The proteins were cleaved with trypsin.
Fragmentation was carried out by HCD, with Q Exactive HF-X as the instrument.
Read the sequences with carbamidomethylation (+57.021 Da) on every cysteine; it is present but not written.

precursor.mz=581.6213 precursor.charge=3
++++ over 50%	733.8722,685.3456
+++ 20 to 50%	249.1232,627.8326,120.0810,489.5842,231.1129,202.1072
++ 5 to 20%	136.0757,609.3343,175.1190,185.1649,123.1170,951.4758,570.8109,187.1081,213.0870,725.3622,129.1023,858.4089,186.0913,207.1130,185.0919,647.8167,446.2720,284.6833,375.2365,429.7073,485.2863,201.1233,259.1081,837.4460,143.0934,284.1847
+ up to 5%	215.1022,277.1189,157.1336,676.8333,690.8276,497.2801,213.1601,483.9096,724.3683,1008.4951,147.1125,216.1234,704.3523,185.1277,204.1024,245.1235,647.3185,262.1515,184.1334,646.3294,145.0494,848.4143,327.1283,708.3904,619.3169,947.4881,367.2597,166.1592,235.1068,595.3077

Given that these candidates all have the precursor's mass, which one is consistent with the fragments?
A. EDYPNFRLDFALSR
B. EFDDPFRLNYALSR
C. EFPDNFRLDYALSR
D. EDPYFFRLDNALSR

Candidate C: EFPDNFRLDYALSR.

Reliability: 0.99
Marked peaks: 120.0810 imm F; 136.0757 imm Y; 157.1336 internal-AL-CO; 175.1190 y1; 185.0919 internal-PD-CO; 185.1277 internal-AL; 201.1233 internal-LS; 207.1130 internal-YA-CO; 213.0870 internal-PD; 235.1068 internal-YA; 245.1235 y2-NH3; 249.1232 a2; 259.1081 b2-H2O; 262.1515 y2; 277.1189 b2; 327.1283 internal-PDN; 375.2365 y3; 446.2720 y4; 489.5842 y12+++; 497.2801 y8++; 570.8109 y9++; 609.3343 y5; 619.3169 y10-NH3++; 627.8326 y10++; 676.8333 y11-NH3++; 685.3456 y11++; 724.3683 y6; 725.3622 y12-NH3++; 733.8722 y12++; 837.4460 y7